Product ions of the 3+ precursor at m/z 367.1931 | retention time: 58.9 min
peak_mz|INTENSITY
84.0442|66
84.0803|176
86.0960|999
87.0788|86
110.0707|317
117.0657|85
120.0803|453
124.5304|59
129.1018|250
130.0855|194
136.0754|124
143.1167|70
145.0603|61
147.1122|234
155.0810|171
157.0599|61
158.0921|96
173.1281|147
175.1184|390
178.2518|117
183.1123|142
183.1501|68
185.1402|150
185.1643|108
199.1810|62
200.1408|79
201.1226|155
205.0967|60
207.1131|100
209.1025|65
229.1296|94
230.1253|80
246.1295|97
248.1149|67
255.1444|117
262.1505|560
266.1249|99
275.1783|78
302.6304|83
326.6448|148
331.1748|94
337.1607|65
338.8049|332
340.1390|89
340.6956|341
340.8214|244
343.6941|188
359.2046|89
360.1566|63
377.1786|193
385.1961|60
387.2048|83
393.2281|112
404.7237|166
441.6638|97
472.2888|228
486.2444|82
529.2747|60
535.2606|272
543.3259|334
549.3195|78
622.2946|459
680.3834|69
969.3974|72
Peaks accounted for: y1 +R (175.1184); y3 +SP (359.2046); y4 +L (472.2888); y5 +A (543.3259); y6 +H (680.3834); y6++ (340.6956); y8++ +GA (404.7237); b2 +GS (145.0603); y1-NH3 (158.0921); y2-NH3 (255.1444); a2 (117.0657); int GAH (266.1249); int GAHA (337.1607); imm(L/I) (86.0960); imm(H) (110.0707); imm(F) (120.0803)
Interpretation: GSFGAHALSPR, 99%
Chemical formula: C48H74N16O14
Explained intensity: 37%
Bonds covered: 7 of 10
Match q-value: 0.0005

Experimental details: Recorded for this sample: organism: Saccharomyces cerevisiae. For digestion, trypsin was used. The method of fragmentation was HCD.